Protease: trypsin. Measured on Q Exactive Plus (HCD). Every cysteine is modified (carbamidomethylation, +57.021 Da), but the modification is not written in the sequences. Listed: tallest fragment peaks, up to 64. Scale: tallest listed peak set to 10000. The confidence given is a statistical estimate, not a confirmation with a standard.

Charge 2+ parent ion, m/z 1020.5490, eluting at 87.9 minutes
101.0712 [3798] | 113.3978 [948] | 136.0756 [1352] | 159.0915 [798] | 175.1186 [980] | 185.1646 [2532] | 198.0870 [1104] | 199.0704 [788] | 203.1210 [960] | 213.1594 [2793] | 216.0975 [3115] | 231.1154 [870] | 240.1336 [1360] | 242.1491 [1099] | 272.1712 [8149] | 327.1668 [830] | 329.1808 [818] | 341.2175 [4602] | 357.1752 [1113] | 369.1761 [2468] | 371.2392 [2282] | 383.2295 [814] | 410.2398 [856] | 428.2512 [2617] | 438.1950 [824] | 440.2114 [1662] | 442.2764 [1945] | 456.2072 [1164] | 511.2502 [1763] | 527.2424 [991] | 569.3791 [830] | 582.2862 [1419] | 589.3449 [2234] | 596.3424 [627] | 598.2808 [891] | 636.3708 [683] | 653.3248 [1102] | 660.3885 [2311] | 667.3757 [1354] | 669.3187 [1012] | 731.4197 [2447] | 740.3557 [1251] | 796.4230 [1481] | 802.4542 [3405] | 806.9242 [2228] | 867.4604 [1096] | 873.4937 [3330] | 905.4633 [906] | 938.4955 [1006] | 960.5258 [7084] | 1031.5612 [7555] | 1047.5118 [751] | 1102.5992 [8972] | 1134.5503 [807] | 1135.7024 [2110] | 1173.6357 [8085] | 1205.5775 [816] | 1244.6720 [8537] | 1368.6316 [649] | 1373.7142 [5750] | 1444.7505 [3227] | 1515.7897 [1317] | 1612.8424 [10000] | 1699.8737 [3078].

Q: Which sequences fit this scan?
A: VLQSPAAEAAAASAAAAFAVPR
Chance of being right: 0.99

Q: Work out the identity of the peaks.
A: 101.0712 (Imm-Q), 175.1186 (y1), 185.1646 (a2), 198.0870 (internal QS-H2O), 213.1594 (b2), 216.0975 (internal QS), 240.1336 (internal PAA), 242.1491 (internal LQ), 272.1712 (y2), 327.1668 (internal SPAA), 329.1808 (internal LQS), 341.2175 (b3), 369.1761 (internal PAAE), 371.2392 (y3), 410.2398 (b4-H2O), 428.2512 (b4), 440.2114 (internal PAAEA), 442.2764 (y4), 511.2502 (internal PAAEAA), 589.3449 (y5), 596.3424 (b6), 660.3885 (y6), 667.3757 (b7), 731.4197 (y7), 796.4230 (b8), 802.4542 (y8), 806.9242 (y18++), 867.4604 (b9), 873.4937 (y9), 905.4633 (y20-H2O++), 938.4955 (b10), 960.5258 (y10), 1031.5612 (y11), 1102.5992 (y12), 1173.6357 (y13), 1244.6720 (y14), 1373.7142 (y15), 1444.7505 (y16), 1515.7897 (y17), 1612.8424 (y18), 1699.8737 (y19)

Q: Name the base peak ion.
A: The peak at m/z 1612.8424 belongs to y18, i.e. the last 18 residues (PAAEAAAASAAAAFAVPR), charge 1+.

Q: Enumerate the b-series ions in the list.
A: b2, b3, b4, b6, b7, b8, b9 and b10.

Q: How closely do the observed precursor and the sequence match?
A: Since the calculated m/z is 1020.5473, the error works out to +1.7 ppm.